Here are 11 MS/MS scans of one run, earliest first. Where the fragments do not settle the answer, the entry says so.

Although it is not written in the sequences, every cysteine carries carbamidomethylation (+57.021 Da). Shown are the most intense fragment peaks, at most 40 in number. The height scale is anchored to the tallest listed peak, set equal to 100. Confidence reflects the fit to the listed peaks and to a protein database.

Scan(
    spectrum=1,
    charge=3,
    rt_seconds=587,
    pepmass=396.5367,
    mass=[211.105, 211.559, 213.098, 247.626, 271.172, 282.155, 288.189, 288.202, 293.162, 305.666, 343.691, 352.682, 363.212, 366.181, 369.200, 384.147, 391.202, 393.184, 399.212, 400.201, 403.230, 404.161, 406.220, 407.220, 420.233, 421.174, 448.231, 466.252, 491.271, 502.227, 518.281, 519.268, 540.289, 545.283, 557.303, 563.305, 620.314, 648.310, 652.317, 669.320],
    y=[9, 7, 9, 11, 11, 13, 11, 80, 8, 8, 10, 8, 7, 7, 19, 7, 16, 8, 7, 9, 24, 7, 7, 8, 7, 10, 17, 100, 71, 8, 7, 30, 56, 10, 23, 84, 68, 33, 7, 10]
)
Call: ARYGAEHDIR, almost certain
Calculated monoisotopic mass: 1186.5843 Da; Precursor mass error: +3.3 ppm; Backbone bonds with an ion: 6 of 9; Observed mass: 1186.588 Da
Peak identities: y2-NH3 (271.172), y2 (288.202), a3 (363.212), b3 (391.202), b7²⁺ (393.184), y3 (403.230), a4 (420.233), YGAE internal (421.174), b4 (448.231), a5 (491.271), b5 (519.268), y4 (540.289), a6 (620.314), b6 (648.310), y5 (669.320)

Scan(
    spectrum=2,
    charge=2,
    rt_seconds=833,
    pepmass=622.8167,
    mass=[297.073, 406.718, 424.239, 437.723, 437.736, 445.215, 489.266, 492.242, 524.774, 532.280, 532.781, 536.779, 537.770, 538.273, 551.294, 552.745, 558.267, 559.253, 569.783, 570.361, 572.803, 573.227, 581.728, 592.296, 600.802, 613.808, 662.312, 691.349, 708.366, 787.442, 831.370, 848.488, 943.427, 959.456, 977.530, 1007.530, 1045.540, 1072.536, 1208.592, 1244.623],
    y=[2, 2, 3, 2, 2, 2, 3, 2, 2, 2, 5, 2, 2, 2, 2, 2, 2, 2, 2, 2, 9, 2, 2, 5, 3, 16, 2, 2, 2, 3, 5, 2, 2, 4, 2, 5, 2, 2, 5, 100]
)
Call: TAIKRYNESY, almost certain
Calculated monoisotopic mass: 1243.6197 Da; Precursor mass error: -0.7 ppm; Backbone bonds with an ion: 6 of 9; Observed mass: 1243.619 Da
Peak identities: b7²⁺ (424.239), b9²⁺ (532.280), y8²⁺ (536.779), b5 (570.361), parent-H2O²⁺ (613.808), y6 (831.370), y7 (959.456), b9-H2O (1045.540), y8 (1072.536), parent (1244.623)

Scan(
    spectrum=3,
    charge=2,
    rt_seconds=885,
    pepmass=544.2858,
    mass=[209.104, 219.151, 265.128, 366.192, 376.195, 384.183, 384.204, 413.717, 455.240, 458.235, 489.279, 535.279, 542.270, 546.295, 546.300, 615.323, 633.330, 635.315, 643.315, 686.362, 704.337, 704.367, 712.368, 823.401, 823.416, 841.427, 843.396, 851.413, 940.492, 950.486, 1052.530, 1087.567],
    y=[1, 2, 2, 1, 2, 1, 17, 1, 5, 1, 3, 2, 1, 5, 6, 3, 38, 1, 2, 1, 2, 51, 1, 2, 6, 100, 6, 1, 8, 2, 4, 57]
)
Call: FVHASGLSNR, almost certain
Calculated monoisotopic mass: 1086.5570 Da; Precursor mass error: +0.0 ppm; Backbone bonds with an ion: 7 of 9; Observed mass: 1086.557 Da
Peak identities: HA internal (209.104), a2 (219.151), b3-H2O (366.192), y3 (376.195), b3 (384.204), b4 (455.240), y4 (489.279), parent-H2O²⁺ (535.279), b5 (542.270), y5 (546.300), y6-H2O (615.323), y6 (633.330), y7-H2O (686.362), y7 (704.367), b7 (712.368), y8-H2O (823.416), y8 (841.427), y9 (940.492), parent (1087.567)

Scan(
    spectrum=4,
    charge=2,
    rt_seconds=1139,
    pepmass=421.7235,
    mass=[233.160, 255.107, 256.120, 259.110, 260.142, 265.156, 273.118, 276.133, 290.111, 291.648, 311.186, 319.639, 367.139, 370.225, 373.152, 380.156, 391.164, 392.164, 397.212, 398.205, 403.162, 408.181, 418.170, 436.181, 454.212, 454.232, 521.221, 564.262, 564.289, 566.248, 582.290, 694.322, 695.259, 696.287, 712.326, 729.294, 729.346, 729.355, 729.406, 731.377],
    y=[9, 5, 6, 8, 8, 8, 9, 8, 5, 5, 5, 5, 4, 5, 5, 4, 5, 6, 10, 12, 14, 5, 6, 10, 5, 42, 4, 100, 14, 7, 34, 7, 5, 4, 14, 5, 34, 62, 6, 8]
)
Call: LFQGSYK, highly likely
Calculated monoisotopic mass: 841.4334 Da; Precursor mass error: -1.1 ppm; Backbone bonds with an ion: 4 of 6; Observed mass: 841.432 Da
Peak identities: QGS internal (273.118), y5²⁺ (291.648), y3 (397.212), QGSY internal (436.181), y4 (454.232), y5 (582.290), y6-NH3 (712.326), y6 (729.355)

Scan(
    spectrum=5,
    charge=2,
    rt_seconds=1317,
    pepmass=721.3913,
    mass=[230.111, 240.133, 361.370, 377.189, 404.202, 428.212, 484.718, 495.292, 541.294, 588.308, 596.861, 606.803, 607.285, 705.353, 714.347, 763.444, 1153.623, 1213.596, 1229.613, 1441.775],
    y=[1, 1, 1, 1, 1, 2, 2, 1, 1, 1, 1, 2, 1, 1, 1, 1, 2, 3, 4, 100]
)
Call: LVPGRVEISSDNR, about even
Observed mass: 1440.768 Da
Peak identities: y11-NH3²⁺ (606.803), b11 (1153.623), y11 (1229.613), parent (1441.775)

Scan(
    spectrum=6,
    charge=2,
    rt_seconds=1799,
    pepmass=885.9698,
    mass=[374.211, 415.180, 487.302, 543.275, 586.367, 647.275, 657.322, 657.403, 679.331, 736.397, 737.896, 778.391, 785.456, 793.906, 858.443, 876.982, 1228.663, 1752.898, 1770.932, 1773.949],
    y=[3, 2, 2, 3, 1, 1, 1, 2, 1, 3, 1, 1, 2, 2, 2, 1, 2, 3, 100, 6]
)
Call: AIDDKNSLEQAVIAQR, almost certain
Calculated monoisotopic mass: 1769.9272 Da; Precursor mass error: -1.2 ppm; Backbone bonds with an ion: 10 of 15; Observed mass: 1769.925 Da
Peak identities: y3 (374.211), b4 (415.180), y4 (487.302), b5 (543.275), y5 (586.367), b6 (657.322), y6 (657.403), y13²⁺ (736.397), y7 (785.456), y14²⁺ (793.906), y11 (1228.663), parent (1770.932)

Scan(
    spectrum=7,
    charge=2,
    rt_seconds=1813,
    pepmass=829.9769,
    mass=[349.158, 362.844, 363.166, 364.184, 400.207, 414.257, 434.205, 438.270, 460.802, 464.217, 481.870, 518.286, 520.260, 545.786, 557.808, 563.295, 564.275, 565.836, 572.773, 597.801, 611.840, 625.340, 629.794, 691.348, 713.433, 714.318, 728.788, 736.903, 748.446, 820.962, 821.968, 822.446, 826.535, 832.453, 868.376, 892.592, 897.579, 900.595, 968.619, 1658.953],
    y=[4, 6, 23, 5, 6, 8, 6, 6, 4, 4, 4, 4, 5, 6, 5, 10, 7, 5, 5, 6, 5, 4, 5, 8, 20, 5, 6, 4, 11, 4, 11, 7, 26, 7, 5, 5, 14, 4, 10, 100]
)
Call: YAQTVQAAPLVKIEK, highly likely
Calculated monoisotopic mass: 1657.9403 Da; Precursor mass error: -0.6 ppm; Backbone bonds with an ion: 6 of 14; Observed mass: 1657.939 Da
Peak identities: b3 (363.166), b4 (464.217), b6 (691.348), y14²⁺ (748.446), parent-H2O²⁺ (820.962), y7 (826.535), y8 (897.579), y9 (968.619), parent (1658.953)

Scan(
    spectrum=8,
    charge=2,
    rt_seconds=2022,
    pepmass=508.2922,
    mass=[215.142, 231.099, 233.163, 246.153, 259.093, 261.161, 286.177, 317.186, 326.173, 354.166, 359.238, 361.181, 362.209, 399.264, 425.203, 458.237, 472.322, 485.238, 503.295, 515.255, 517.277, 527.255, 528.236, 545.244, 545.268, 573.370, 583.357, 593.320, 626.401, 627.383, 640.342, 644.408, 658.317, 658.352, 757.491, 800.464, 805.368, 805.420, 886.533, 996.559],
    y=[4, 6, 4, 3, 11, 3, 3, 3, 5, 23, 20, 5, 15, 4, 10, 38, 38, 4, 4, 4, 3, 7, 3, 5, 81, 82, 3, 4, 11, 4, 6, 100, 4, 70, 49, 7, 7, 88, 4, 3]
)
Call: EEIATLIAR, almost certain
Calculated monoisotopic mass: 1014.5710 Da; Precursor mass error: -1.1 ppm; Backbone bonds with an ion: 7 of 8; Observed mass: 1014.570 Da
Peak identities: a2 (231.099), y2 (246.153), b2 (259.093), IAT internal (286.177), b3-H2O (354.166), y3 (359.238), b4-H2O (425.203), y4 (472.322), y5 (573.370), y6-H2O (626.401), y6-NH3 (627.383), y6 (644.408), y7 (757.491), y8 (886.533)

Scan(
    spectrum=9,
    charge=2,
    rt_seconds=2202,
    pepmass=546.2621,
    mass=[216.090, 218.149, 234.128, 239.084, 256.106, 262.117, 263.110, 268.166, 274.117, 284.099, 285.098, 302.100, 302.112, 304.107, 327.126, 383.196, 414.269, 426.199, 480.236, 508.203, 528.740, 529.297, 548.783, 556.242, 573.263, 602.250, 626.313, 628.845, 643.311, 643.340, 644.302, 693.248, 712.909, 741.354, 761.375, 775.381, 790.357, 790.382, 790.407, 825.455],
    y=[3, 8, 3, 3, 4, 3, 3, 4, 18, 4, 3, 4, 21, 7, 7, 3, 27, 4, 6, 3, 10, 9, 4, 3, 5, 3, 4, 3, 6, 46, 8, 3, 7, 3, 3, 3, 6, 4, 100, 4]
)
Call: DWFNDPVAK, almost certain
Calculated monoisotopic mass: 1090.5084 Da; Precursor mass error: +1.2 ppm; Backbone bonds with an ion: 5 of 8; Observed mass: 1090.510 Da
Peak identities: y2 (218.149), FN internal (262.117), PVA internal (268.166), a2 (274.117), b2-H2O (284.099), b2 (302.112), y4 (414.269), NDPV internal (426.199), y8-NH3²⁺ (480.236), y5 (529.297), y6-NH3 (626.313), y6 (643.340), y7 (790.407)

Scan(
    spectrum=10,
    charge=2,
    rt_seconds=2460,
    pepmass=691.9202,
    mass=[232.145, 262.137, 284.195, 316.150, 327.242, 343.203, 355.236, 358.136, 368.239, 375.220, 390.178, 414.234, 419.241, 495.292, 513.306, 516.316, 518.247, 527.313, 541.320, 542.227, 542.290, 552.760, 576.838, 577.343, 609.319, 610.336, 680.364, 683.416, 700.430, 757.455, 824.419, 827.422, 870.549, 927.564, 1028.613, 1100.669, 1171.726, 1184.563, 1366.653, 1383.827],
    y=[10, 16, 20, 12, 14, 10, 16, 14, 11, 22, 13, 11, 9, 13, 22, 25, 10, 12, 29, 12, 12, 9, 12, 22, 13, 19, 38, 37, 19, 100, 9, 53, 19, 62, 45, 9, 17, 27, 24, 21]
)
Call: LVAATGIGAIAAGVAK, highly likely
Calculated monoisotopic mass: 1381.8293 Da; Precursor mass error: -2.5 ppm; Backbone bonds with an ion: 7 of 15; Observed mass: 1381.826 Da
Peak identities: b3 (284.195), a4 (327.242), b4 (355.236), b6-H2O (495.292), b6 (513.306), y6 (516.316), y13-H2O²⁺ (541.320), y14-H2O²⁺ (576.838), y14-NH3²⁺ (577.343), b8 (683.416), y8 (700.430), y9 (757.455), y10 (870.549), y11 (927.564), y12 (1028.613)

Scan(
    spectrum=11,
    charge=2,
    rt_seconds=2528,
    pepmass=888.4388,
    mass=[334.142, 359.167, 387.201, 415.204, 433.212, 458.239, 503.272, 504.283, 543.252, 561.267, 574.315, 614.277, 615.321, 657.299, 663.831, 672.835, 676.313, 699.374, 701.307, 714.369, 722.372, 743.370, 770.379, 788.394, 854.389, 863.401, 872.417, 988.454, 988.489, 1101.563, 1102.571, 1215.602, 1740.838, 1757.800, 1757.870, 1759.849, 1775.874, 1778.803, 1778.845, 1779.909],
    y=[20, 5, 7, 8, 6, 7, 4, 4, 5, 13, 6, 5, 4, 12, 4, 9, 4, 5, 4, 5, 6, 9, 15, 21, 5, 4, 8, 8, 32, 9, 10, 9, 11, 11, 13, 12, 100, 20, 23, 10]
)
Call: EGFVQNLTPTDAWAAR, highly likely
Calculated monoisotopic mass: 1774.8638 Da; Precursor mass error: -0.5 ppm; Backbone bonds with an ion: 7 of 15; Observed mass: 1774.863 Da
Peak identities: b3 (334.142), b4-H2O (415.204), b4 (433.212), y4 (503.272), b5-H2O (543.252), b5 (561.267), y5 (574.315), b6-H2O (657.299), y12-NH3²⁺ (663.831), b7-H2O (770.379), b7 (788.394), b8-NH3 (872.417), y9 (988.489), y10 (1101.563), y10 iso1 (1102.571), y11 (1215.602), parent (1775.874)

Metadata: In terms of species, the sample is from Caulobacter vibrioides NA1000. Recorded for this sample: strain: NA1000; medium: PYE. The proteins underwent trypsin digestion. Acquired on timsTOF Pro.